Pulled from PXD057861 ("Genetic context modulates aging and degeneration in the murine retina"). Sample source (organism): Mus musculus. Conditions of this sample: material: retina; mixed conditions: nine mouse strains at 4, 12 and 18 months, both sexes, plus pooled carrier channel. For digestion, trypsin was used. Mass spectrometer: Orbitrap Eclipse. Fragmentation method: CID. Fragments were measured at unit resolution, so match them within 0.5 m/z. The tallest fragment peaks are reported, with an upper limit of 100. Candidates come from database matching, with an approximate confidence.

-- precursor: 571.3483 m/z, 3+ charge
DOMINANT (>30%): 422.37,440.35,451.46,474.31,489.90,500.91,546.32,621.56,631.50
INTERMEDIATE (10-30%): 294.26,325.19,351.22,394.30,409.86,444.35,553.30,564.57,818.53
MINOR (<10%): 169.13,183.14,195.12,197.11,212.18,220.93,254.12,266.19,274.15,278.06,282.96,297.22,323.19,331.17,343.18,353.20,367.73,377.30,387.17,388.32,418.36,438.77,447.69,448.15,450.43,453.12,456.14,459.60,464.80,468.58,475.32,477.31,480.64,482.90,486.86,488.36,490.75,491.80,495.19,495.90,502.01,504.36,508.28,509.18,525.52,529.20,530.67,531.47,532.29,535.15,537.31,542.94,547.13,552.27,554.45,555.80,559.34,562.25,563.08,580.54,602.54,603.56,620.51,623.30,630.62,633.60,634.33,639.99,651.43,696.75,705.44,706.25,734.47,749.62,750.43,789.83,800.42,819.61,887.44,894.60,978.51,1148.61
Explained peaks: y1 451.46 | y2 564.57 | y3 621.56 | y4 734.47 | b3 634.33 | b4 705.44 | b5 818.53 | b5++ 409.86 | b6 978.51 | b6++ 489.90 | b7++ 546.32 | b8 1148.61 | b9++ 631.50 | b4 isotope 706.25 | b5 isotope 819.61
Best match: (tmtpro)-SELALC(cam)LGLK(tmtpro), confident
Modified residues: a TMTpro tag on the N-terminus, carbamidomethylation on C6 and a TMTpro tag on K10; Molecular formula: C64[13C]14H136N14[15N]4O21S; Monoisotopic mass: 1711.0199 Da; Precursor error: +1.8 ppm; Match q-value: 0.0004; Species: Mus musculus; Neutral mass: 1711.023 Da; Stretches of unproven order: S1-L3